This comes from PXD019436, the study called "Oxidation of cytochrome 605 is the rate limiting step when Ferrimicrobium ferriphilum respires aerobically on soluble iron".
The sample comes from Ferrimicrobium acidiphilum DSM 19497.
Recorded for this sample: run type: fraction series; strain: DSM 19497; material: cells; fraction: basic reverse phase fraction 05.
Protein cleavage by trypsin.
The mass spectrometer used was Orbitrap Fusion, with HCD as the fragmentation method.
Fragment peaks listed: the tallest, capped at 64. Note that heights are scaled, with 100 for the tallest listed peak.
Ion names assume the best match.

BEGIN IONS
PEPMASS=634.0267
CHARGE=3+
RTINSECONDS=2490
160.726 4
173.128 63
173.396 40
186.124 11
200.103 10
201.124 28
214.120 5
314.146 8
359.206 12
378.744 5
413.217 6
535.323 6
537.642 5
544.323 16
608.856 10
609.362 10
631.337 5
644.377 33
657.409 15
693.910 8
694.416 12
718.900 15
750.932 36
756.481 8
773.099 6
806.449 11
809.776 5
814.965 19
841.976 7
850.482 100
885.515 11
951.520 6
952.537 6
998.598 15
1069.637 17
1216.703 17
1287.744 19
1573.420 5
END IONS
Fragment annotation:
  359.206 y3 +PSR
  544.323 y5 +GK
  657.409 y6 +I
  756.481 y7 +V
  378.744 y7 2+
  885.515 y8 +E
  998.598 y9 +L
  1069.637 y10 +A
  535.323 y10 2+
  1216.703 y11 +F
  608.856 y11 2+
  1287.744 y12 +A
  644.377 y12 2+
  693.910 y13 2+ +V
  750.932 y14 2+ +N
  814.965 y15 2+ +Q
  850.482 y16 2+ +A
  201.124 b2 +TV
  806.449 y15-NH3 2+
  841.976 y16-NH3 2+
  173.128 a2
  186.124 internal-GK
  200.103 internal-AQ
  214.120 internal-NV
  314.146 internal-AQN
  413.217 internal-VAQN
  609.362 y11 2+ iso1
  694.416 y13 2+ iso1
First choice: TVAQNVAFALEVIGKPSR (0.99)
Mods: none | Elemental formula: C85H142N24O25 | Calculated monoisotopic mass: 1899.0578 Da | Precursor mass error: +0.2 ppm | Share of listed intensity explained: 84% | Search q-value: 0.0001 | Organism: Ferrimicrobium acidiphilum | Order not fixed by the main ion series: T1-V2, G14-K15, P16-R18